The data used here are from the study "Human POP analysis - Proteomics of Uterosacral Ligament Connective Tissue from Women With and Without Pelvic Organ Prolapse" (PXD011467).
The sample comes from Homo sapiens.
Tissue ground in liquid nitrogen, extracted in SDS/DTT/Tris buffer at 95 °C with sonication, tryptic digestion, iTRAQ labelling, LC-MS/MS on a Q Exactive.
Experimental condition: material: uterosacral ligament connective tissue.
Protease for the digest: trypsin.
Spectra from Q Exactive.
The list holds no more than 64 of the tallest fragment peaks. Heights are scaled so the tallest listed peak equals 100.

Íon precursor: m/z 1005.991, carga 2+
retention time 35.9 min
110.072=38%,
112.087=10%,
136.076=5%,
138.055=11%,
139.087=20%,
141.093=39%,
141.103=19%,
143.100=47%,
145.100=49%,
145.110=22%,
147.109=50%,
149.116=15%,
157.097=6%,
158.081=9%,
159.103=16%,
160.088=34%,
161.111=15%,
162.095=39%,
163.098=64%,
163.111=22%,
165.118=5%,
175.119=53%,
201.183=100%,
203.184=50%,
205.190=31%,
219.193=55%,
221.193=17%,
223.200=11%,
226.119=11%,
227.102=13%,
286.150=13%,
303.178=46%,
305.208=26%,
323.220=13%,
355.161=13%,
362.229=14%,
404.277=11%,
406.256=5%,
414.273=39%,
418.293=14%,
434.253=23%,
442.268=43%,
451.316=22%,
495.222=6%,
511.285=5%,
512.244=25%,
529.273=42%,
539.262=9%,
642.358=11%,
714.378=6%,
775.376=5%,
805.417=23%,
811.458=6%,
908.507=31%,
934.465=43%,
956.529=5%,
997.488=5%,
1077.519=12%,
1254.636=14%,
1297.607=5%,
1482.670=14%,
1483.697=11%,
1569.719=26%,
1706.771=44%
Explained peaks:
ion	m/z
y1	175.119
y2	303.178
y4	529.273
y5	642.358
y6	805.417
y7	934.465
y10	1297.607
y12	1482.670
y13	1569.719
b1	442.268
b4	714.378
b7	1077.519
b7²⁺	539.262
y2-NH3	286.150
y4-NH3	512.244
b2-H2O	511.285
a1	414.273
precursor-NH3²⁺	997.488
int(PEQ)	355.161
immonium H	110.072
immonium R-NH3	112.087
immonium Y	136.076
Match: [iTRAQ8plex]-HSGQFTDEYLPEQR, firm, 99%
Mods: an iTRAQ 8-plex tag on the N-terminus | Chemical formula: C81[13C]7H131N24[15N]O29 | Calculated monoisotopic mass: 2009.9750 Da | Backbone bonds with an ion: 9 of 13 | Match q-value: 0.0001 | Protein match: Nidogen-2 (NID2, Q14112) | Residues: 1344-1357 | Residues whose order the peaks leave open: G3-Q4, F5-D7, P11-E12